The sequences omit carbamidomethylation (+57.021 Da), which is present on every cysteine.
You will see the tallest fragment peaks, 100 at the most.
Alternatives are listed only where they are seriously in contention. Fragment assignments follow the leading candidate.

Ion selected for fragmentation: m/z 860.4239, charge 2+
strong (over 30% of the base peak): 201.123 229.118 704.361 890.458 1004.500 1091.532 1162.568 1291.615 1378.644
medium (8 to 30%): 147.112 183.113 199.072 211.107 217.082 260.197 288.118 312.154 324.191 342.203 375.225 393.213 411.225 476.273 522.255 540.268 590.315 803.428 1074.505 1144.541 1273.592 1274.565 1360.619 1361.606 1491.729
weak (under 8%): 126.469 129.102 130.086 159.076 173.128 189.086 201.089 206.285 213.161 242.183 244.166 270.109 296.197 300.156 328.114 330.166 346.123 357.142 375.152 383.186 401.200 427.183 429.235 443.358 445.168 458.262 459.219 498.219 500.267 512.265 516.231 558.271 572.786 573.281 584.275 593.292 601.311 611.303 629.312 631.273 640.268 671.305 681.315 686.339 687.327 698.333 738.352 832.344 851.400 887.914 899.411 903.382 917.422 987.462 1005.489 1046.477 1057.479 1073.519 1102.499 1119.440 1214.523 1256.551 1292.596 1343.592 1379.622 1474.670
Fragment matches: y1 +K (147.112) | y2 +L (260.197) | y3 +D (375.225) | y4 +T (476.273) | y5 +N (590.315) | y6 +N (704.361) | y7 +V (803.428) | y8 +S (890.458) | y9 +N (1004.500) | y10 +S (1091.532) | y11 +A (1162.568) | y12 +E (1291.615) | y13 +S (1378.644) | y14 +L (1491.729) | b2 +EV (229.118) | b3 +L (342.203) | b4 +S (429.235) | b5 +E (558.271) | b6 +A (629.312) | b9 +SNS (917.422) | y1-H2O (129.102) | y1-NH3 (130.086) | y4-H2O (458.262) | y6-NH3 (687.327) | y10-H2O (1073.519) | y10-NH3 (1074.505) | y11-H2O++ (572.786) | y12-H2O (1273.592) | y13-NH3 (1361.606) | y13-NH3++ (681.315) | b2-H2O (211.107) | b3-H2O (324.191) | b4-H2O (411.225) | b5-H2O (540.268) | b6-H2O (611.303) | b7-H2O (698.333) | b9-H2O (899.411) | a2 (201.123) | AS internal (159.076) | SE-CO internal (189.086) | SE-H2O internal (199.072) | VL internal (213.161) | SE internal (217.082) | SEA-H2O internal (270.109) | SEA internal (288.118) | LSE-H2O internal (312.154) | LSE internal (330.166) | SEAS internal (375.152) | NNTD internal (445.168)
What it could be:
1. EVLSEASNSVNNTDLK, probability 0.99
Modified residues: none; Formula: C70H118N20O30; Monoisotopic mass: 1718.8323 Da; Mass error: +0.6 ppm; Explained intensity: 83%; Taxon: Sordaria macrospora; Observed mass: 1718.833 Da

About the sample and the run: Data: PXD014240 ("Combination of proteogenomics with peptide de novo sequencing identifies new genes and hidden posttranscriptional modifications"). The sample under study is from Sordaria macrospora. Recorded for this sample: strain: R19027 (wild type); genotype: wild type; genome: PRJNA391581; material: mycelium; time: 7 days; medium: BMM liquid medium; method: trypsin digestion, pH 8. The enzyme used for digestion was trypsin.